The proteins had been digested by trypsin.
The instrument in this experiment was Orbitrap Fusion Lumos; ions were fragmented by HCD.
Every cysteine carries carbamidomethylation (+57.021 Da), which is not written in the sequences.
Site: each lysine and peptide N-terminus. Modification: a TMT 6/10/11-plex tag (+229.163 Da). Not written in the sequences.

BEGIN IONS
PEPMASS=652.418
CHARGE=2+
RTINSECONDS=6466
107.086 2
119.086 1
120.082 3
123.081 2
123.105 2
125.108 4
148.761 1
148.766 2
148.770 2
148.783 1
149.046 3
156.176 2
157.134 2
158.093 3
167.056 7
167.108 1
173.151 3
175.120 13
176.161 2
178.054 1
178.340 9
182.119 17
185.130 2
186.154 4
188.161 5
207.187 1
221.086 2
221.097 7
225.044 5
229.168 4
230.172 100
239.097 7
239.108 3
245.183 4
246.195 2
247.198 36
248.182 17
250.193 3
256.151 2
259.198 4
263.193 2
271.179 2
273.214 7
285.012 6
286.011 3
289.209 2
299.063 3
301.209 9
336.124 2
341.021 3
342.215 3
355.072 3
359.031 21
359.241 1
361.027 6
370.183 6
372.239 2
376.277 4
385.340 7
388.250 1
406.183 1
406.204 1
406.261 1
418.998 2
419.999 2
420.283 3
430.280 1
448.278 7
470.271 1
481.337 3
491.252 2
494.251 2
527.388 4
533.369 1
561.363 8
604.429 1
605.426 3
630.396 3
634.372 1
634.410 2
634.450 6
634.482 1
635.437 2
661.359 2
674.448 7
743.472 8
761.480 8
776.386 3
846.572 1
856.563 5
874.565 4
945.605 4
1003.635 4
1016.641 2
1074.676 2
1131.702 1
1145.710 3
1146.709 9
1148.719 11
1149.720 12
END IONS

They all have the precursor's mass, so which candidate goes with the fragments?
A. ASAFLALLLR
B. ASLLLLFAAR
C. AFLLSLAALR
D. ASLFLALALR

C, peptide AFLLSLAALR.

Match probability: 99%
Annotated peaks: 175.120 = y1; 359.241 = y3; 430.280 = y4; 630.396 = y6; 856.563 = y8; 1003.635 = y9; 301.209 = b1; 448.278 = b2; 561.363 = b3; 674.448 = b4; 761.480 = b5; 874.565 = b6; 945.605 = b7; 1016.641 = b8; 158.093 = y1-NH3; 271.179 = y2-NH3; 342.215 = y3-NH3; 273.214 = a1; 420.283 = a2; 533.369 = a3; 846.572 = a6; 120.082 = Imm-F; 230.172 = whole tag